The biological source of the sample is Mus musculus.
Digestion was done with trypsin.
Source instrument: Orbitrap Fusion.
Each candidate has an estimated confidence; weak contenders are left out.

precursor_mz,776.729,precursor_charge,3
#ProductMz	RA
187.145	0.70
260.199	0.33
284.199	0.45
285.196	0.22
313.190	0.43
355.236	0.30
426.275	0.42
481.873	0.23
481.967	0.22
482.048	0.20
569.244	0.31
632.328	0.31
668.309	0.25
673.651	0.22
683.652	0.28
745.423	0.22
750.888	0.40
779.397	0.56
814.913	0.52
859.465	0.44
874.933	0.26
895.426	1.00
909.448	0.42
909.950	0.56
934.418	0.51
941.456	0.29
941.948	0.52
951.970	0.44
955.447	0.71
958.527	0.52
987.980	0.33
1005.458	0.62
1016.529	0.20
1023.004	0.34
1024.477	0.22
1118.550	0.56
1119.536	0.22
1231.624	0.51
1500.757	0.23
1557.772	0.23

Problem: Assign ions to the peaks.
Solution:
569.24	y5
668.31	y6 +V
934.42	y8 +HE
1005.46	y9 +A
1118.55	y10 +L
1231.62	y11 +L
1500.76	y14 +PTA
750.89	y14++
1557.77	y15 +G
779.40	y15++
814.91	y16++ +A
895.43	y17++ +C[Carboxymethyl]
951.97	y18++ +I
1023.00	y20++ +AA
284.20	b3 +GLI
355.24	b4 +A
426.28	b5 +A

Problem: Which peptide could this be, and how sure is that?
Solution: GLIAAIC[Carboxymethyl]AGPTALLAHEVGFGC[Carboxymethyl]K - 99%

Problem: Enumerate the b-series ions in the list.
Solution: b3, b4 and b5.

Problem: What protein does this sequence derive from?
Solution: Parkinson disease protein 7 homolog (Park7, Q99LX0), residues 100 to 122.